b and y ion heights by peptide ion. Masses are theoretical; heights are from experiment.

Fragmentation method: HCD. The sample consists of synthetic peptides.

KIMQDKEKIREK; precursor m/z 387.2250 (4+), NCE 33
• 147.113 | 120 (y1)
• 401.743 | 108 (y6^2+)
• 432.257 | 229 (y3)
• 435.571 | 157 (y10^3+)
• 465.790 | 145 (y7^2+)
• 523.304 | 313 (y8^2+)
• 545.341 | 590 (y4)
• 587.333 | 277 (y9^2+)
• 652.853 | 1000 (y10^2+)
• 673.436 | 518 (y5)
• 802.478 | 590 (y6)
• 930.573 | 132 (y7)
• 1045.600 | 241 (y8)

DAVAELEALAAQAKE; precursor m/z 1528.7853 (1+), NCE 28
• 276.155 | 50 (y2)
• 286.140 | 40 (b3)
• 347.193 | 50 (y3)
• 357.177 | 60 (b4)
• 475.251 | 130 (y4)
• 486.219 | 230 (b5)
• 546.288 | 340 (y5)
• 599.304 | 250 (b6)
• 617.325 | 460 (y6)
• 728.346 | 390 (b7)
• 730.409 | 260 (y7)
• 799.383 | 1000 (b8)
• 801.446 | 280 (y8)
• 912.467 | 640 (b9)
• 930.489 | 120 (y9)
• 983.504 | 600 (b10)
• 1043.573 | 120 (y10)
• 1054.542 | 280 (b11)
• 1172.616 | 50 (y11)
• 1182.600 | 40 (b12)
• 1243.653 | 80 (y12)
• 1253.637 | 210 (b13)
• 1342.721 | 30 (y13)
• 1381.732 | 10 (b14)
• 1413.758 | 90 (y14)

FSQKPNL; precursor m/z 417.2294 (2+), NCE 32
• 132.102 | 100 (y1)
• 235.108 | 140 (b2)
• 246.145 | 110 (y2)
• 343.198 | 1000 (y3)
• 363.166 | 20 (b3)
• 471.293 | 340 (y4)
• 491.261 | 20 (b4)
• 588.314 | 20 (b5)
• 599.351 | 110 (y5)
• 686.383 | 390 (y6)
• 702.357 | 30 (b6)

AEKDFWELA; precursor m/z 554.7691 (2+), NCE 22
• 201.087 | 90 (b2)
• 203.139 | 410 (y2)
• 329.182 | 20 (b3)
• 332.182 | 50 (y3)
• 389.182 | 30 (b6^2+)
• 444.209 | 20 (b4)
• 453.703 | 290 (b7^2+)
• 510.245 | 350 (b8^2+)
• 518.261 | 40 (y4)
• 591.277 | 70 (b5)
• 777.357 | 150 (b6)
• 906.399 | 1000 (b7)
• 908.451 | 120 (y7)
• 1019.483 | 70 (b8)

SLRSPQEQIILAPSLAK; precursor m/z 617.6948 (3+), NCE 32
• 147.113 | 30 (y1)
• 201.123 | 70 (b2)
• 218.150 | 80 (y2)
• 258.163 | 40 (y5^2+)
• 271.158 | 20 (b5^2+)
• 331.234 | 70 (y3)
• 335.188 | 110 (b6^2+)
• 357.224 | 100 (b3)
• 399.709 | 280 (b7^2+)
• 406.766 | 20 (y8^2+)
• 418.266 | 50 (y4)
• 444.257 | 90 (b4)
• 463.738 | 590 (b8^2+)
• 515.319 | 900 (y5)
• 520.280 | 330 (b9^2+)
• 541.309 | 10 (b5)
• 576.822 | 50 (b10^2+)
• 586.356 | 740 (y6)
• 669.368 | 400 (b6)
• 699.440 | 1000 (y7)
• 798.410 | 380 (b7)
• 812.524 | 820 (y8)
• 817.467 | 10 (b15^2+)
• 825.981 | 30 (y15^2+)
• 925.608 | 240 (y9)
• 926.469 | 780 (b8)
• 1039.553 | 410 (b9)
• 1053.667 | 30 (y10)
• 1152.637 | 80 (b10)

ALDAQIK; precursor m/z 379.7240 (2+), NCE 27
• 147.113 | 40 (y1)
• 185.128 | 180 (b2)
• 260.197 | 120 (y2)
• 300.155 | 20 (b3)
• 344.205 | 30 (y6^2+)
• 388.255 | 30 (y3)
• 459.293 | 180 (y4)
• 574.320 | 1000 (y5)
• 687.404 | 110 (y6)

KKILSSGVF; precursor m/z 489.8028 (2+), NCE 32
• 166.086 | 1000 (y1)
• 257.197 | 60 (b2)
• 265.155 | 70 (y2)
• 357.729 | 40 (b7^2+)
• 370.281 | 70 (b3)
• 407.263 | 30 (b8^2+)
• 483.365 | 80 (b4)
• 570.397 | 40 (b5)
• 657.429 | 40 (b6)
• 714.451 | 450 (b7)
• 813.519 | 500 (b8)

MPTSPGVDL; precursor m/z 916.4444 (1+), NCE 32
• 229.101 | 70 (b2)
• 247.129 | 100 (y2)
• 330.148 | 100 (b3)
• 346.197 | 40 (y3)
• 403.219 | 20 (y4)
• 417.180 | 140 (b4)
• 500.271 | 1000 (y5)
• 571.254 | 40 (b6)
• 587.304 | 150 (y6)
• 670.323 | 70 (b7)
• 785.404 | 60 (y8)

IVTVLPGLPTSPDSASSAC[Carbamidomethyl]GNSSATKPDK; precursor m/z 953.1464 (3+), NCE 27
• 213.160 | 52 (b2)
• 314.207 | 113 (b3)
• 359.193 | 41 (y3)
• 413.276 | 165 (b4)
• 526.360 | 72 (b5)
• 793.518 | 21 (b8)
• 890.394 | 21 (y18^2+)
• 933.910 | 10 (y19^2+)
• 947.479 | 10 (y9)
• 1032.961 | 330 (y21^2+)
• 1089.503 | 21 (y22^2+)
• 1118.013 | 31 (y23^2+)
• 1166.540 | 1000 (y24^2+)
• 1223.082 | 93 (y25^2+)
• 1323.140 | 31 (y27^2+)
• 1567.702 | 21 (y16)
• 1779.781 | 31 (y18)

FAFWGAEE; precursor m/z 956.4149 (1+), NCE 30
• 148.060 | 260 (y1)
• 219.113 | 780 (b2)
• 277.103 | 180 (y2)
• 366.181 | 1000 (b3)
• 552.261 | 290 (b4)
• 591.241 | 610 (y5)
• 609.282 | 320 (b5)
• 680.319 | 330 (b6)
• 738.309 | 170 (y6)

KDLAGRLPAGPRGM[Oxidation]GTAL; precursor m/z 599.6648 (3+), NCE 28
• 132.102 | 280 (y1)
• 203.139 | 180 (y2)
• 244.129 | 80 (b2)
• 321.190 | 20 (b6^2+)
• 357.213 | 40 (b3)
• 377.732 | 20 (b7^2+)
• 428.250 | 20 (b4)
• 461.777 | 20 (b9^2+)
• 490.288 | 10 (b10^2+)
• 522.269 | 10 (y11^2+)
• 685.372 | 120 (y14^2+)
• 720.891 | 290 (y15^2+)
• 747.404 | 40 (b15^2+)
• 777.433 | 500 (y16^2+)
• 797.928 | 210 (b16^2+)
• 833.446 | 490 (b17^2+)
• 834.946 | 1000 (y17^2+)
• 875.440 | 20 (y9)
• 1043.530 | 20 (y11)

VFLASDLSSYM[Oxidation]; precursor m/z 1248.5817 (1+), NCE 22
• 166.053 | 50 (y1)
• 247.144 | 30 (b2)
• 329.117 | 160 (y2)
• 360.228 | 80 (b3)
• 416.149 | 120 (y3)
• 431.265 | 90 (b4)
• 503.181 | 290 (y4)
• 518.297 | 60 (b5)
• 616.265 | 360 (y5)
• 633.324 | 500 (b6)
• 731.292 | 230 (y6)
• 746.408 | 1000 (b7)
• 818.324 | 390 (y7)
• 833.440 | 540 (b8)
• 889.361 | 260 (y8)
• 920.472 | 240 (b9)
• 1002.445 | 230 (y9)
• 1083.536 | 300 (b10)
• 1149.513 | 20 (y10)